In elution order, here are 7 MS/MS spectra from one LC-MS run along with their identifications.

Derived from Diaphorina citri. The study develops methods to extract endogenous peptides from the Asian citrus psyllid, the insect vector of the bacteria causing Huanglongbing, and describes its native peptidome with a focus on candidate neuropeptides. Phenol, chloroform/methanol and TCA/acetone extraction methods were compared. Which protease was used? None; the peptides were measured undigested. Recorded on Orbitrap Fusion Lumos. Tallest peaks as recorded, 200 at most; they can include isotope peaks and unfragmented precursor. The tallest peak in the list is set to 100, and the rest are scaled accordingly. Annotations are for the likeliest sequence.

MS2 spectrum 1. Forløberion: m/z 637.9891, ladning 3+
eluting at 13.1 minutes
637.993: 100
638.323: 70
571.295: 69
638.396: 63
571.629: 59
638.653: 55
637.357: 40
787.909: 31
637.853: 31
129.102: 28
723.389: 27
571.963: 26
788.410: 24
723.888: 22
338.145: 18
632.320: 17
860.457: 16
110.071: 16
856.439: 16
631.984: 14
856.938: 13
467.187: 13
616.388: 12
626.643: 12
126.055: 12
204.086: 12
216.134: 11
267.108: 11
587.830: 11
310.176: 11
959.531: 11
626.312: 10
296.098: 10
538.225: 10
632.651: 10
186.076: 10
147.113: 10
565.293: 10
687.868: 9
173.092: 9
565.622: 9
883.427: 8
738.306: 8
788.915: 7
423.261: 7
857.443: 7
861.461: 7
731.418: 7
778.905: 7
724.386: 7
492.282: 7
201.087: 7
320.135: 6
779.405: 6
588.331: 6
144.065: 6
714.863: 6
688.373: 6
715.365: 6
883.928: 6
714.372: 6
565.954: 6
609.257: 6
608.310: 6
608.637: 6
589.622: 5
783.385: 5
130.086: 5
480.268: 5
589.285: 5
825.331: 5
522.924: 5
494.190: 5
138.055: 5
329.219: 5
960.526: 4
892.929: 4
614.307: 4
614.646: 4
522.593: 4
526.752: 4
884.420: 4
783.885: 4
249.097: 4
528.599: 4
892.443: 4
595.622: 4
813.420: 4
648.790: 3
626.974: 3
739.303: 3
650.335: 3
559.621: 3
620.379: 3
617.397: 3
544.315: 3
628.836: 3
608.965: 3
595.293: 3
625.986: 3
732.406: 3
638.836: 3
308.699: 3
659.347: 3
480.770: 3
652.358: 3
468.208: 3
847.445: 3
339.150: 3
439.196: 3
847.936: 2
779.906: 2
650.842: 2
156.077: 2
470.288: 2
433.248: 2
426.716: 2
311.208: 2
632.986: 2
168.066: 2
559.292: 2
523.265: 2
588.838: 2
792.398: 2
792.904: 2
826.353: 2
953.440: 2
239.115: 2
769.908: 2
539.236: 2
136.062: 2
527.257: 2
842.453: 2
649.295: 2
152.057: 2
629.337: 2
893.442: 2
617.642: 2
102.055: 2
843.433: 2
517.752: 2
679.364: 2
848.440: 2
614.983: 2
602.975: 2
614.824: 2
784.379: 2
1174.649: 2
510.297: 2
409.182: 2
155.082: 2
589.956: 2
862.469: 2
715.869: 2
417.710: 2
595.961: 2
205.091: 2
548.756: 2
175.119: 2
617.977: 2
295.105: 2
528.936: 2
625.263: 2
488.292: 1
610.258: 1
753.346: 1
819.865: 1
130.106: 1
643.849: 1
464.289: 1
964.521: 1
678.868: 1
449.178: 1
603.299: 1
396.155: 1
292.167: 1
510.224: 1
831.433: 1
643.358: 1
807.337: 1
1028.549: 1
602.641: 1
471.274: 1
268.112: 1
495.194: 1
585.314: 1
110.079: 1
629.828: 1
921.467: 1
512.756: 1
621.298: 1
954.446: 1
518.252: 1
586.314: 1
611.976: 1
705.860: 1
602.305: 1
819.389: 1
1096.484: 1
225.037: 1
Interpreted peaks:
y1	147.113
y5	616.388
y5++	308.699
y6	731.418
y7	860.457
y8	959.531
y8++	480.268
y9++	544.315
y10	1174.649
y10++	587.830
y11++	652.358
y12++	687.868
y13++	723.389
y14++	787.909
y15++	856.439
y15+++	571.295
y16+++	614.307
b2	201.087
b3	338.145
b4	467.187
b5	538.225
b6	609.257
b7	738.306
b8	825.331
b9	953.440
b10++	526.752
b12++	648.790
b15++	819.389
b16++	883.427
y1-H2O	129.102
y1-NH3	130.086
y3-NH3	329.219
y7-H2O	842.453
y7-NH3	843.433
y11-H2O++	643.358
y11-NH3++	643.849
y12-H2O++	678.868
y12-NH3++	679.364
y13-H2O++	714.372
y13-NH3++	714.863
y14-H2O++	778.905
y15-H2O++	847.445
y15-NH3++	847.936
b3-H2O	320.135
b4-H2O	449.178
b8-H2O	807.337
b9-H2O++	468.208
b10-H2O++	517.752
a2	173.092
a4	439.196
prec-H2O+++	631.984
SK internal	216.134
EH-CO internal	239.115
EH-H2O internal	249.097
EH internal	267.108
HEAA internal	409.182
imm(E)	102.055
imm(H)	110.071
y1-H2O iso1	130.106
EH internal iso1	268.112
b3 iso1	339.150
y8++ iso1	480.770
b10-H2O++ iso1	518.252
b10++ iso1	527.257
y15+++ iso1	571.629
y15+++ iso2	571.963
y10++ iso1	588.331
y10++ iso2	588.838
b6 iso1	610.258
y16+++ iso1	614.646
y16+++ iso2	614.983
y5 iso1	617.397
prec-H2O+++ iso1	632.320
prec-H2O+++ iso2	632.651
prec-H2O+++ iso3	632.986
b12++ iso1	649.295
y12++ iso1	688.373
y13-NH3++ iso1	715.365
y13-NH3++ iso2	715.869
y13++ iso1	723.888
y13++ iso2	724.386
b7 iso1	739.303
y14-H2O++ iso1	779.405
y14-H2O++ iso2	779.906
y14++ iso1	788.410
y14++ iso2	788.915
y15-NH3++ iso1	848.440
y15++ iso1	856.938
y15++ iso2	857.443
y7 iso1	861.461
y7 iso2	862.469
b16++ iso1	883.928
b9 iso1	954.446
y8 iso1	960.526
Peptide call: AEHEAAESKVEDNRAKK
Match confidence: secure, 99%
Error: +0.4 ppm
Share of listed intensity explained: 53%
Bond coverage: 14 of 16
From protein: Prisilkin-39-like (LOC103518540, A0A1S3DIT0)
Protein positions: 30-46

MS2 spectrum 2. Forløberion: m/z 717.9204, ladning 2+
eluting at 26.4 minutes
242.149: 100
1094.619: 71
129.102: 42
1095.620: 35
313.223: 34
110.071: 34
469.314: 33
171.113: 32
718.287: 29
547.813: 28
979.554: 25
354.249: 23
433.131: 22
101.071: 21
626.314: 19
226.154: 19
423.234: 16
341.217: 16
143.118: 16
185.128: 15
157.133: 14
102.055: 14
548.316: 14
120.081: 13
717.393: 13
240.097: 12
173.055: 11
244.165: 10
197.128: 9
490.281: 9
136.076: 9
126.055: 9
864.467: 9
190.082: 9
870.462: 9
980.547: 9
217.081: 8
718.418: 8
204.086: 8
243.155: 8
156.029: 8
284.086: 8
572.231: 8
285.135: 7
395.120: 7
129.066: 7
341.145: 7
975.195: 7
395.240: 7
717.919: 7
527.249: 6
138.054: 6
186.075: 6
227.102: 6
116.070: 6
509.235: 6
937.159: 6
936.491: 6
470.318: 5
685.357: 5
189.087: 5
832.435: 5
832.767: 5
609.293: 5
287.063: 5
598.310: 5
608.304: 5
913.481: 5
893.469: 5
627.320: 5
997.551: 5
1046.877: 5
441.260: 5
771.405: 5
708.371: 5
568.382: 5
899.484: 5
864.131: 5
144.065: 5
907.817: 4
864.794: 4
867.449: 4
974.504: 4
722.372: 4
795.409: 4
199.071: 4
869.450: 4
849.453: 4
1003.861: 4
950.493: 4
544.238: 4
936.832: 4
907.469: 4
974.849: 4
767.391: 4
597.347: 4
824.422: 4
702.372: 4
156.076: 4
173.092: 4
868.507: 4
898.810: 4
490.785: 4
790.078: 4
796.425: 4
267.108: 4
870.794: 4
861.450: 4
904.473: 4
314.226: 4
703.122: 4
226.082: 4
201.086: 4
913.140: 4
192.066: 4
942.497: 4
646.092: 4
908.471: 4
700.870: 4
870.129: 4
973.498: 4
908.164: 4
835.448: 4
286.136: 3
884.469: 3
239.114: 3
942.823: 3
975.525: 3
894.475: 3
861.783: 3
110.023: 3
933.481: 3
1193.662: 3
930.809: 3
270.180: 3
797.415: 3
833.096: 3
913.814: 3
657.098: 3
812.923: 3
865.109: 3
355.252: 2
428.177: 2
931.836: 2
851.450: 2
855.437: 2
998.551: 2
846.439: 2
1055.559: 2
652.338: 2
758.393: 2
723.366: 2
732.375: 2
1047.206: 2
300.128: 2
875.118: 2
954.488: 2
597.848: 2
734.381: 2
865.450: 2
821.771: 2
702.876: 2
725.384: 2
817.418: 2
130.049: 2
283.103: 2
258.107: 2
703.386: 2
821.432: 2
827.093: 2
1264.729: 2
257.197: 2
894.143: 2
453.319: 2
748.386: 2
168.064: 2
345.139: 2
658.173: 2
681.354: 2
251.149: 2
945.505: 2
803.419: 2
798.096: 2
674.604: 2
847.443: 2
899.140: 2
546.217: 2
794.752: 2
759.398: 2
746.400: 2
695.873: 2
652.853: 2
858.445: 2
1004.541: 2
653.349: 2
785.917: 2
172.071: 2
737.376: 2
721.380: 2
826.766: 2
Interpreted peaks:
y1	116.070
y2	244.165
y4	469.314
y5	568.382
y10	1094.619
y10++	547.813
y11++	597.347
y12	1264.729
b2	171.113
b3	242.149
b4	341.217
b7	681.354
b9	867.449
y2-H2O	226.154
y3-H2O	354.249
y9-H2O	979.554
y9-H2O++	490.281
b9-H2O	849.453
a2	143.118
a4	313.223
prec++	717.919
PEN internal	341.145
PENS internal	428.177
VPKK internal	453.319
PENSV internal	527.249
PENSVV internal	626.314
imm(E)	102.055
b3 iso1	243.155
a4 iso1	314.226
y3-H2O iso1	355.252
y4 iso1	470.318
y9-H2O++ iso1	490.785
y10++ iso1	548.316
y11++ iso1	597.848
PENSVV internal iso1	627.320
prec++ iso1	718.418
y10 iso1	1095.620
Peptide call: VAAVPENSVVPKKP
Match confidence: secure, 99%
Error: +1.4 ppm
Share of listed intensity explained: 42%
Bond coverage: 8 of 13
From protein: Uncharacterized protein LOC103515738 isoform X1 (LOC103515738, A0A1S3DC18)
Protein positions: 90-103

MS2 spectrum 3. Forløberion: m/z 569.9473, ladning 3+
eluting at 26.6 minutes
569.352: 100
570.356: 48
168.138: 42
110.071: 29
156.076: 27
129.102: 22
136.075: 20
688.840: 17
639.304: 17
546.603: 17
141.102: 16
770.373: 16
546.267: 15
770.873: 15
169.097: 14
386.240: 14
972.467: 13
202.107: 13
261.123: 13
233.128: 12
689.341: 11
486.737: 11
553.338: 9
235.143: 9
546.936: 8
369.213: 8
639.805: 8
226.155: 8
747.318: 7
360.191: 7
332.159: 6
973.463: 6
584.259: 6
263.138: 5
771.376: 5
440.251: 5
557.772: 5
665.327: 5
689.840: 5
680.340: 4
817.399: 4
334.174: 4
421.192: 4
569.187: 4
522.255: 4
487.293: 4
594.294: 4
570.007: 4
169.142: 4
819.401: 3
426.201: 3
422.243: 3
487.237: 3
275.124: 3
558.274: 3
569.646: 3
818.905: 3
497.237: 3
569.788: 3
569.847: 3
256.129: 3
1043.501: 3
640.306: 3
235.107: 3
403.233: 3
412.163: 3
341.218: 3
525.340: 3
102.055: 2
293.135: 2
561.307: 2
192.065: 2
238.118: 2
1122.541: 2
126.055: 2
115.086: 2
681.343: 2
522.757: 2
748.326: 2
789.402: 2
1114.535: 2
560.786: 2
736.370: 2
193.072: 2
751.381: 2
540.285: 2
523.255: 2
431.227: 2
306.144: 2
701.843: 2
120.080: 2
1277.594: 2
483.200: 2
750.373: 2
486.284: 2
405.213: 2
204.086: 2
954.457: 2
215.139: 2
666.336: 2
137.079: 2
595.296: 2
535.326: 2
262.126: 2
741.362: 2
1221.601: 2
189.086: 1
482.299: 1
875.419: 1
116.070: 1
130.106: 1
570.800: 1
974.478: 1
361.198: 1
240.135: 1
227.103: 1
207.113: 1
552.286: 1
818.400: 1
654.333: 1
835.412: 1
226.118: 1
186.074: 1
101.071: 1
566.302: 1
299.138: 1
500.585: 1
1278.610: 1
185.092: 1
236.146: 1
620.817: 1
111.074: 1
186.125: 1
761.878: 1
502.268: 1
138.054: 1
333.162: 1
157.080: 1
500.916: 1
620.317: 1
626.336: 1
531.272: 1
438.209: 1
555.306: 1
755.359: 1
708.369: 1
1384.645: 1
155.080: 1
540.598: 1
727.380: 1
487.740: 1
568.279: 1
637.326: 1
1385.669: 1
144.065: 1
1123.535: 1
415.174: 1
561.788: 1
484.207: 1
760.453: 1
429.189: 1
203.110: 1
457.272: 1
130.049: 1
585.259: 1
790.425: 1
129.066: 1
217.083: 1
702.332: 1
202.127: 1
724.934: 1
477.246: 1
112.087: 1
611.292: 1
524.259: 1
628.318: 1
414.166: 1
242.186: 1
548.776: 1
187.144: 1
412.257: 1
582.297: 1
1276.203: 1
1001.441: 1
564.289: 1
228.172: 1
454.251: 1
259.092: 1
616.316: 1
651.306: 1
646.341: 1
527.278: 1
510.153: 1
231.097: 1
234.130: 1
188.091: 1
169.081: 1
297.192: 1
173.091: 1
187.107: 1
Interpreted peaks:
y1	156.076
y2	293.135
y4	421.192
y5	584.259
y6	747.318
y7	875.419
y7++	438.209
y8	972.467
y8++	486.737
y9	1043.501
y9++	522.255
y10	1114.535
y10++	557.772
y11	1277.594
y11++	639.304
y12++	688.840
y13++	770.373
y14++	818.905
y14+++	546.267
b2	169.097
b3	332.159
b4	431.227
b5	594.294
b6	665.327
b7	736.370
y2-H2O	275.124
a2	141.102
a4	403.233
a7	708.369
GA-CO internal	101.071
GA internal	129.066
YA-CO internal	207.113
PK internal	226.155
PY-CO internal	233.128
YA internal	235.107
YV-CO internal	235.143
AAP internal	240.135
PY internal	261.123
YV internal	263.138
APK internal	297.192
YAA internal	306.144
VYA internal	334.174
PYV internal	360.191
VYAA internal	405.213
YVY internal	426.201
YGAH internal	429.189
YVYA internal	497.237
PYVY internal	523.255
PKYYGA internal	680.340
imm(H)	110.071
imm(Y)	136.075
imm(H) iso1	111.074
imm(Y) iso1	137.079
y1 iso1	157.080
PY-CO internal iso1	234.130
YV-CO internal iso1	236.146
PY internal iso1	262.126
b3 iso1	333.162
PYV internal iso1	361.198
y8++ iso1	487.237
y8++ iso2	487.740
y9++ iso1	522.757
PYVY internal iso1	524.259
y14+++ iso1	546.603
y14+++ iso2	546.936
y10++ iso1	558.274
y5 iso1	585.259
b5 iso1	595.296
y11++ iso1	639.805
y11++ iso2	640.306
b6 iso1	666.336
PKYYGA internal iso1	681.343
y12++ iso1	689.341
y12++ iso2	689.840
y6 iso1	748.326
y13++ iso1	770.873
y13++ iso2	771.376
y14++ iso1	819.401
y8 iso1	973.463
Peptide call: APYVYAAPKYYGAHH
Match confidence: secure, 99%
Error: -0.3 ppm
Share of listed intensity explained: 52%
Bond coverage: 13 of 14
From protein: Adhesive plaque matrix protein-like (LOC103514031, A0A1S4EHC4)
Protein positions: 724-738

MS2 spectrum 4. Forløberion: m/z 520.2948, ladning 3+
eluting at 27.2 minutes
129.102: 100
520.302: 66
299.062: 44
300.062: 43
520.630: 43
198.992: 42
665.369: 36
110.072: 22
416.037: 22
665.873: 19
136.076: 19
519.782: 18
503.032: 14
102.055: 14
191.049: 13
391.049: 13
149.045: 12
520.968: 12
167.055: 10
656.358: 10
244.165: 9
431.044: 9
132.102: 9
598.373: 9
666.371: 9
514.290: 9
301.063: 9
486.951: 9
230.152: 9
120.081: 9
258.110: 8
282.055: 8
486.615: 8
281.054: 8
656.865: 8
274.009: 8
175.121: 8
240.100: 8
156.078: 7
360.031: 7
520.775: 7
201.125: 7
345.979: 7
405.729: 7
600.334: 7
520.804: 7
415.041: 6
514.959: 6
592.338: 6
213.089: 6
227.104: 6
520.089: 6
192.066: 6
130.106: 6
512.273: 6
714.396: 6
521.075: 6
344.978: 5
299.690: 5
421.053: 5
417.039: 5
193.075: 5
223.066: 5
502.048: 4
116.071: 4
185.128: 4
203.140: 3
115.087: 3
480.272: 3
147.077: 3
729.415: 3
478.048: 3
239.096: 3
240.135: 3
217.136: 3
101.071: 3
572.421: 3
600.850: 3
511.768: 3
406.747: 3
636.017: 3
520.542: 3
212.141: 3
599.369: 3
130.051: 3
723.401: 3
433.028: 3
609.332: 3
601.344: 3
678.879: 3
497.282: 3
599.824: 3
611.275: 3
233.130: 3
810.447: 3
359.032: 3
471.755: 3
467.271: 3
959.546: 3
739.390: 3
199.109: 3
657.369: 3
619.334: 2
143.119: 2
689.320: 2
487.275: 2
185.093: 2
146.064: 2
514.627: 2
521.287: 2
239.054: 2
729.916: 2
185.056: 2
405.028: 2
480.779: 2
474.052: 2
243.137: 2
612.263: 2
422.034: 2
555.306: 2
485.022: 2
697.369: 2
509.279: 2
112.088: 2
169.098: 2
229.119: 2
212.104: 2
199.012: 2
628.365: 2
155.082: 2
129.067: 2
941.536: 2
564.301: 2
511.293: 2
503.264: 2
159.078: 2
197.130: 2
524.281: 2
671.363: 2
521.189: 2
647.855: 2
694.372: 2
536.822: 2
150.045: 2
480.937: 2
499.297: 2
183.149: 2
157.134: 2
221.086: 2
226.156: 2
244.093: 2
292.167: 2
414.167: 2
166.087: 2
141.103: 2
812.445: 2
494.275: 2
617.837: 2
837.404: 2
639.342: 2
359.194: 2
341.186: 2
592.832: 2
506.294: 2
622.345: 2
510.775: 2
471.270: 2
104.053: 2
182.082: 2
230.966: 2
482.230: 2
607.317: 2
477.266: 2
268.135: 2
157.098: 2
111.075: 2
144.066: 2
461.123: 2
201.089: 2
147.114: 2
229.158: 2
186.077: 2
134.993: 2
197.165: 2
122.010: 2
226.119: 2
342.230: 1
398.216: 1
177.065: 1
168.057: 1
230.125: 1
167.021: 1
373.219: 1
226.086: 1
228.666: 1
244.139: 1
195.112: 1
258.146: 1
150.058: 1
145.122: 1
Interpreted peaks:
y1	132.102
y2	203.140
y5	572.421
y8	959.546
y8++	480.272
y9++	536.822
y10++	600.850
y11++	665.369
y12++	729.415
y12+++	486.615
b2	230.152
b3	359.194
b5	600.334
b10++	622.345
b11++	678.879
b12++	714.396
y2-H2O	185.128
y6-H2O++	342.230
y7-H2O++	406.747
y8-H2O	941.536
y8-H2O++	471.270
y8-NH3++	471.755
y10-NH3++	592.338
y11-H2O++	656.358
b2-H2O	212.141
b3-H2O	341.186
prec-H2O+++	514.290
imm(Q)	101.071
imm(E)	102.055
y12+++ iso1	486.951
prec-H2O+++ iso1	514.627
y11-H2O++ iso1	656.865
y11-H2O++ iso2	657.369
y11++ iso1	665.873
y11++ iso2	666.371
y12++ iso1	729.916
Peptide call: TKEQIEEEKKIAL
Match confidence: secure, 99%
Error: +0.8 ppm
Share of listed intensity explained: 18%
Bond coverage: 9 of 12

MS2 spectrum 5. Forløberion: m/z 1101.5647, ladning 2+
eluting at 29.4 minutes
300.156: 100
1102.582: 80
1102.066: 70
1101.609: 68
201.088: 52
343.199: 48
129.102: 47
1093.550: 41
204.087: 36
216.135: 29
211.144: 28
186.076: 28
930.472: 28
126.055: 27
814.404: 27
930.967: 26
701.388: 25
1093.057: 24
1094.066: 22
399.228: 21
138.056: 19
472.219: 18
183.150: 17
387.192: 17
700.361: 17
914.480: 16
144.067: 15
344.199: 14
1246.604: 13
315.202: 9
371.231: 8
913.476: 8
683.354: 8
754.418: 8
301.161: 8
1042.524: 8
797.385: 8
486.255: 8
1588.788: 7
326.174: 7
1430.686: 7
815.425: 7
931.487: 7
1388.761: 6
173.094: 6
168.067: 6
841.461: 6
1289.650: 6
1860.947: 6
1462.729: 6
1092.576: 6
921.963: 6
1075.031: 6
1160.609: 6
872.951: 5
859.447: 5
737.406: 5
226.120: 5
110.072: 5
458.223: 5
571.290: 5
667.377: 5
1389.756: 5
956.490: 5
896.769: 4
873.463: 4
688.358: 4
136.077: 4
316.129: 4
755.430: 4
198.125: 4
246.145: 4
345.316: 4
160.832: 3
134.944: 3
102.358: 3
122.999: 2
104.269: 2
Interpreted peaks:
y2	246.145
y3	343.199
y4	458.223
y6	700.361
y7	814.404
y8	913.476
y9	1042.524
y13	1430.686
y15	1588.788
b2	201.088
b3	300.156
b4	399.228
b5	486.255
b7	701.388
b9	859.447
b12	1160.609
b13	1289.650
b17++	872.951
b18++	930.472
y3-NH3	326.174
y7-NH3	797.385
b8-H2O	754.418
b18-NH3++	921.963
a2	173.094
a4	371.231
prec-H2O++	1092.576
prec-NH3++	1093.057
PL-CO internal	183.150
SK-H2O internal	198.125
PL internal	211.144
SK internal	216.135
VSK internal	315.202
NKND internal	472.219
b3 iso1	301.161
y3 iso1	344.199
b18++ iso1	930.967
prec-NH3++ iso1	1093.550
Peptide call: AEVVSKSASSTLEVNKNDPLN
Match confidence: secure, 99%
Error: -1.2 ppm
Share of listed intensity explained: 53%
Bond coverage: 15 of 20
From protein: DNA-directed RNA polymerase II subunit RPB1-like (LOC103520562, A0A1S3DKT0)
Protein positions: 19-39

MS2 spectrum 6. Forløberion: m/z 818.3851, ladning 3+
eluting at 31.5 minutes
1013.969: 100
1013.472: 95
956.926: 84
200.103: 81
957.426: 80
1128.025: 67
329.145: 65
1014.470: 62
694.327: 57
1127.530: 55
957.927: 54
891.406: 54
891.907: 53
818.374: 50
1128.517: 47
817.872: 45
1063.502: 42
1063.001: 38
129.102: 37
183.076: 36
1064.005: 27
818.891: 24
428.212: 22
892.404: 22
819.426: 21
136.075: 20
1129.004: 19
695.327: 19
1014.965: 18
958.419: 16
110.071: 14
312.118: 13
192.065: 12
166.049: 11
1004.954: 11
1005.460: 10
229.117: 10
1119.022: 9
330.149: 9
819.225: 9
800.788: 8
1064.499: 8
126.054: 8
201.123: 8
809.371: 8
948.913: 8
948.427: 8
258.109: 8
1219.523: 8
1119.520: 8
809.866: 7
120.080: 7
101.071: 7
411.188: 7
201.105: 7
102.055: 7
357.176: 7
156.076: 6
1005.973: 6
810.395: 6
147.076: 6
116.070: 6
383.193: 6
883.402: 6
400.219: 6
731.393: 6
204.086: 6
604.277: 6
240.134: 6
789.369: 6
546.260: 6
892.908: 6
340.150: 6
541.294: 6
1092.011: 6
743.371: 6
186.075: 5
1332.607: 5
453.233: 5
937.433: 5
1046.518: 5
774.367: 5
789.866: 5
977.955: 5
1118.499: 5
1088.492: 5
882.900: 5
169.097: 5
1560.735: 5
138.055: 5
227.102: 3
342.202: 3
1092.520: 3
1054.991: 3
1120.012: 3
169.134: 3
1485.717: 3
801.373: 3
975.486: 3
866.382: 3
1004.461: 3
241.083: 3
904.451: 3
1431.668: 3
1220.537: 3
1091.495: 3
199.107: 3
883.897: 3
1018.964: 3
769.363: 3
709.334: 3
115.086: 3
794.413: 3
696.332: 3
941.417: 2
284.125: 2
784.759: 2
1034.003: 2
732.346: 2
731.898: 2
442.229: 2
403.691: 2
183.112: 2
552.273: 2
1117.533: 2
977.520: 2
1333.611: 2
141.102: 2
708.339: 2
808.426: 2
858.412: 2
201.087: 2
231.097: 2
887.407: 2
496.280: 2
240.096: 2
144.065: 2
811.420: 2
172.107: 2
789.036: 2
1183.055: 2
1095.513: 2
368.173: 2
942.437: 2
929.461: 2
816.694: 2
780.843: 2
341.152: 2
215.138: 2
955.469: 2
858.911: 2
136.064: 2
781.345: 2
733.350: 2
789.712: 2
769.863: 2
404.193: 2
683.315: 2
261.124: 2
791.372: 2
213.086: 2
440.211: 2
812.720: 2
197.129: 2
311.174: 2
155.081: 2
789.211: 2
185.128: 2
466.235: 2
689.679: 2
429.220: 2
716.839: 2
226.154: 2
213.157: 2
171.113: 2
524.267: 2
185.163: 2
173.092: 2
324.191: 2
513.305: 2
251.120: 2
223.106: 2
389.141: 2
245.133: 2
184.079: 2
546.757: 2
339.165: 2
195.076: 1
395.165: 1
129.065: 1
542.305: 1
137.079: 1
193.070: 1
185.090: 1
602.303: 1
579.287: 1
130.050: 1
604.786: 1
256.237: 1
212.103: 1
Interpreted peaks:
y6	694.327
y8	866.382
y11++	604.277
y13++	732.346
y14++	789.369
y16++	891.406
y17++	956.926
y18++	1013.472
y19++	1063.001
y20++	1127.530
b2	200.103
b3	329.145
b4	428.212
b5	541.294
y14-NH3++	780.843
y15-NH3++	809.371
y16-NH3++	882.900
y17-NH3++	948.427
y18-H2O++	1004.461
y18-NH3++	1004.954
y20-H2O++	1118.499
y20-NH3++	1119.022
y21-NH3++	1183.055
b2-NH3	183.076
b3-NH3	312.118
b4-NH3	411.188
b5-NH3	524.267
b8-H2O	858.412
b18-H2O++	977.955
b20-H2O++	1092.011
a2	172.107
a4	400.219
a5	513.305
prec-NH3+++	812.720
AG internal	129.065
VI-CO internal	185.163
EV-CO internal	201.123
VI internal	213.157
EV internal	229.117
QE-H2O internal	240.096
IM internal	245.133
QE internal	258.109
EVI-H2O internal	324.191
QEV-H2O internal	339.165
EVI internal	342.202
QEV internal	357.176
imm(Q)	101.071
imm(E)	102.055
imm(F)	120.080
imm(Y)	136.075
imm(Y) iso1	137.079
b2-NH3 iso1	184.079
b2 iso1	201.105
b3 iso1	330.149
b4 iso1	429.220
y6 iso1	695.327
y6 iso2	696.332
y14-NH3++ iso1	781.345
y14++ iso1	789.866
y15-NH3++ iso1	809.866
y16-NH3++ iso1	883.402
y16-NH3++ iso2	883.897
y16++ iso1	891.907
y16++ iso2	892.404
y16++ iso3	892.908
y17++ iso1	957.426
y17++ iso2	957.927
y18-NH3++ iso1	1005.460
y18++ iso1	1013.969
y18++ iso2	1014.470
y18++ iso3	1014.965
y19++ iso1	1063.502
y19++ iso2	1064.005
y19++ iso3	1064.499
b20-H2O++ iso1	1092.520
y20-NH3++ iso1	1119.520
y20-NH3++ iso2	1120.012
y20++ iso1	1128.025
y20++ iso2	1128.517
Peptide call: AQEVIMFGNQQNRAGDGRNNYA
Match confidence: probable, 90%
Error: +1.3 ppm
Share of listed intensity explained: 71%
Bond coverage: 10 of 21
From protein: Prohormone-2-like (LOC103508851, A0A3Q0IS93)
Protein positions: 43-64

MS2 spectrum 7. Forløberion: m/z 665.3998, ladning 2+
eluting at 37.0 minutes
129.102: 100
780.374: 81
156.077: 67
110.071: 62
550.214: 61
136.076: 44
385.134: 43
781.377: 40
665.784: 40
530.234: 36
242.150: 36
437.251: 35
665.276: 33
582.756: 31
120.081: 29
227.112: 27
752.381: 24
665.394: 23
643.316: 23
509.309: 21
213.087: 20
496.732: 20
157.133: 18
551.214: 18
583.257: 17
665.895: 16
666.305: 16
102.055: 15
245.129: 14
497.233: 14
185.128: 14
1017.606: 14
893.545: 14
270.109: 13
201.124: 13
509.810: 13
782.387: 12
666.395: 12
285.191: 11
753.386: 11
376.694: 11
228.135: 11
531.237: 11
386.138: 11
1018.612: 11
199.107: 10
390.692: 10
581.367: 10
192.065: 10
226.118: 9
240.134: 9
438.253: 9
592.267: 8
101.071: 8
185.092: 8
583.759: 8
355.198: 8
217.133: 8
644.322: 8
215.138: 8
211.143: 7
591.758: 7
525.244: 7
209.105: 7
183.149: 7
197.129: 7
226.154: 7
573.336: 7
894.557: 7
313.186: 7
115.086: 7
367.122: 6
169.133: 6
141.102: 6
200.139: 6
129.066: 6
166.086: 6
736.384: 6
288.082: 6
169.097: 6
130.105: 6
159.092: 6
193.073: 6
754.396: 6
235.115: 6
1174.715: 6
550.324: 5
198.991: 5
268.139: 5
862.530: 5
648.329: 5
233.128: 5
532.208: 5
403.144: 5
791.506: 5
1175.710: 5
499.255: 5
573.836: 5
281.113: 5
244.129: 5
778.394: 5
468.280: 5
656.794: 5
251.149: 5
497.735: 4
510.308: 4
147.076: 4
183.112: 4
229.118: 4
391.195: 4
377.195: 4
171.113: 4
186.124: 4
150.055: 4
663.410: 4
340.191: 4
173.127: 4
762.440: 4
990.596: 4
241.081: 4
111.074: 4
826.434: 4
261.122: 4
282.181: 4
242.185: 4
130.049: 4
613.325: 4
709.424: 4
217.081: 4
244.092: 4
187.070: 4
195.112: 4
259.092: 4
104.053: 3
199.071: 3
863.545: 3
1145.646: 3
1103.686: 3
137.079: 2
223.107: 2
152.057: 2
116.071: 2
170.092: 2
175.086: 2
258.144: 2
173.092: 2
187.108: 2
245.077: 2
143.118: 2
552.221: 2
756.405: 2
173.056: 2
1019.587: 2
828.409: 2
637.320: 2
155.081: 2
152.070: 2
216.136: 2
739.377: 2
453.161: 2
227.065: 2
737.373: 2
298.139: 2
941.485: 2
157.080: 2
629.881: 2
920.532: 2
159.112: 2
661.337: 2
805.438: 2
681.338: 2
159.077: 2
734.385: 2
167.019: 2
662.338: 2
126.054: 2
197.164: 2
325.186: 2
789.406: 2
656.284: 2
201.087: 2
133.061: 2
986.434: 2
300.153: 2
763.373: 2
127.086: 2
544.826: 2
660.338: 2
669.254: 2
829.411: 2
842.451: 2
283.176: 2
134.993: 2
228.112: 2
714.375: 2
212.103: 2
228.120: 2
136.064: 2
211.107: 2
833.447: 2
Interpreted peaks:
y1	156.077
y2	227.112
y4	437.251
y7	791.506
y9	1017.606
y9++	509.309
y10++	544.826
y11++	573.336
y12++	629.881
b2	185.128
b3	242.150
b4	313.186
b9	893.545
b10	990.596
b11	1103.686
b12	1174.715
b7-H2O++	325.186
a2	157.133
a4	285.191
prec++	665.394
GAP internal	226.118
PIA internal	282.181
APE internal	298.139
PEK internal	355.198
PEKL internal	468.280
PEKLI internal	581.367
imm(E)	102.055
imm(H)	110.071
imm(H) iso1	111.074
y1 iso1	157.080
y4 iso1	438.253
y9++ iso1	509.810
y9++ iso2	510.308
y11++ iso1	573.836
prec++ iso1	665.895
prec++ iso2	666.395
b9 iso1	894.557
y9 iso1	1018.612
b12 iso1	1175.710
Peptide call: ALGAPEKLIPIAH
Match confidence: secure, 99%
Error: +2.6 ppm
Share of listed intensity explained: 28%
Bond coverage: 9 of 12